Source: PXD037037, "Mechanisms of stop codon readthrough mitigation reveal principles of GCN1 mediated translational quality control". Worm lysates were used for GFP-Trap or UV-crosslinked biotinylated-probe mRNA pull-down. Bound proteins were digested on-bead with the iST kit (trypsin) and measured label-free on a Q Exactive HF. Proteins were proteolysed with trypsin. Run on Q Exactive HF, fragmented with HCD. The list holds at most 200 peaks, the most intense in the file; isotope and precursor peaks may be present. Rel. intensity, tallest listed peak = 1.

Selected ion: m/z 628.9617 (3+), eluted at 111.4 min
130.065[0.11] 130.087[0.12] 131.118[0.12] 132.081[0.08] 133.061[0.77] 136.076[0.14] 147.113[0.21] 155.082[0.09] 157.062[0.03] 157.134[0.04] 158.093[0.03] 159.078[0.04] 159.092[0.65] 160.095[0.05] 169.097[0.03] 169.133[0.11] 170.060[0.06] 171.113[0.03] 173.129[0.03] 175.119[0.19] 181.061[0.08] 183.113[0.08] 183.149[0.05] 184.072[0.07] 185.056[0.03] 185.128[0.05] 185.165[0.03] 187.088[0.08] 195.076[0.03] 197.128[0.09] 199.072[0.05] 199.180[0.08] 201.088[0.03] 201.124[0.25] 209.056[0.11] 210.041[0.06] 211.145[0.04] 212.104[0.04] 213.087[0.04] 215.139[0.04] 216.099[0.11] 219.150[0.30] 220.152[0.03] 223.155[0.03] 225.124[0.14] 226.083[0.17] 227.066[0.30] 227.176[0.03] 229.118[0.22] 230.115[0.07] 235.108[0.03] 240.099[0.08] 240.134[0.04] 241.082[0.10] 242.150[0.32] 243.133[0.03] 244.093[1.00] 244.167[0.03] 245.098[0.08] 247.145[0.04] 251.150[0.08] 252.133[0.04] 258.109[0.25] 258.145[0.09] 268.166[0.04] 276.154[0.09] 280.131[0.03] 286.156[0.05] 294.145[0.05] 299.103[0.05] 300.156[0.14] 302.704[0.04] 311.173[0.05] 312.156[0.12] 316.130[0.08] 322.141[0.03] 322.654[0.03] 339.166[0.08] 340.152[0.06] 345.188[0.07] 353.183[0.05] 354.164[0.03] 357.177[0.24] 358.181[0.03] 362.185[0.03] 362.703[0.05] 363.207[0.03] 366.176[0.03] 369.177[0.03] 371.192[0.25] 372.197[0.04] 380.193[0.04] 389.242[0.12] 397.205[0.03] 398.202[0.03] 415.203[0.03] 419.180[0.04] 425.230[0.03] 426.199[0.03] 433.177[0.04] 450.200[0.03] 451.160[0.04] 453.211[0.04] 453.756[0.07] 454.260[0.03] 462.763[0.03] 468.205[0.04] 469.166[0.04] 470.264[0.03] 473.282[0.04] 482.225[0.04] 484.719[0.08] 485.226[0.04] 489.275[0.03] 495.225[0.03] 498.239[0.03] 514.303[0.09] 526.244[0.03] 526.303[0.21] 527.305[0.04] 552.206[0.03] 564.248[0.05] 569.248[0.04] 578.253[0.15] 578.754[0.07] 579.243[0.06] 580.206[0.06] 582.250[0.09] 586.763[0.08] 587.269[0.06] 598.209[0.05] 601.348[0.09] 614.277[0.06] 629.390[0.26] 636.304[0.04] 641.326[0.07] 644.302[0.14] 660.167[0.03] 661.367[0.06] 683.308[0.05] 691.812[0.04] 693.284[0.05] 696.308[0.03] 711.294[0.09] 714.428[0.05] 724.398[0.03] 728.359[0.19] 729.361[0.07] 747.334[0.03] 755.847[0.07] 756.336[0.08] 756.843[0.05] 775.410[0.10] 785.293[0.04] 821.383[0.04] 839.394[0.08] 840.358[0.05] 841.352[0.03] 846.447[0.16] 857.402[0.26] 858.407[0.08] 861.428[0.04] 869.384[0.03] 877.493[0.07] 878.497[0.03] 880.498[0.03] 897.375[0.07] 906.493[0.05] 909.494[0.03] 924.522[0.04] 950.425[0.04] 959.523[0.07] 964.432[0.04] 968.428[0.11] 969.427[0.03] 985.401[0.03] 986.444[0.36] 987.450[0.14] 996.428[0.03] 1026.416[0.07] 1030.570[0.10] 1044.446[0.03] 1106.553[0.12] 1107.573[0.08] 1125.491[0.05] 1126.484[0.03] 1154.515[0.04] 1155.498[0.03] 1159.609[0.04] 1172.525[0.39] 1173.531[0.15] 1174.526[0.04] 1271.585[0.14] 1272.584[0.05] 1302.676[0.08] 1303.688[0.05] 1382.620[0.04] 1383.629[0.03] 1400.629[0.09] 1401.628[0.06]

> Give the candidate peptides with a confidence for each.
DQLQEVWEESDHLEK - 0.99

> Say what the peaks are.
130.09 y1-NH3, 147.11 y1, 159.09 Imm-W, 160.10 Imm-W 13C, 201.12 int EV-CO, 215.14 int LE-CO, 216.10 a2, 223.16 int HL-CO, 225.12 int LE-H2O, 226.08 b2-H2O, 227.07 b2-NH3, 229.12 int EV, 230.12 int QE-CO, 240.10 int QE-H2O, 242.15 int QL, 243.13 int LE, 244.09 b2, 245.10 b2 13C, 251.15 int HL, 258.11 int QE, 258.15 y2-H2O, 276.15 y2, 286.16 int VW, 316.13 int WE, 339.17 b3-H2O, 340.15 b3-NH3, 353.18 int LQE-H2O, 357.18 b3, 358.18 b3 13C, 362.19 int HLE-H2O, 366.18 int DHL, 371.19 int LQE, 372.20 int LQE 13C, 380.19 int HLE, 389.24 y3, 453.21 int SDHL, 468.21 b4-NH3, 469.17 int ESDH, 470.26 int LQEV, 484.72 y8-H2O^2, 526.30 y4, 527.31 y4 13C, 578.25 y9-NH3^2, 578.75 y9-NH3^2 13C, 586.76 y9^2, 587.27 y9^2 13C, 614.28 b5, 636.30 y10^2, 641.33 y5, 691.81 y11-H2O^2, 728.36 y6, 729.36 y6 13C, 755.85 y12-H2O^2, 756.34 y12-NH3^2, 756.84 y12-NH3^2 13C, 821.38 y13^2, 839.39 y7-H2O, 857.40 y7, 858.41 y7 13C, 968.43 y8-H2O, 969.43 y8-H2O 13C, 986.44 y8, 987.45 y8 13C, 1154.52 y9-H2O, 1155.50 y9-NH3, 1172.53 y9, 1173.53 y9 13C, 1174.53 y9 13C2, 1271.59 y10, 1272.58 y10 13C, 1382.62 y11-H2O, 1383.63 y11-H2O 13C, 1400.63 y11, 1401.63 y11 13C

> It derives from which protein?
NUCleoBindin homolog (nucb-1, Q8MQ51, Caenorhabditis elegans), residues 239 to 253; the same sequence is also encoded elsewhere (other genes: 1).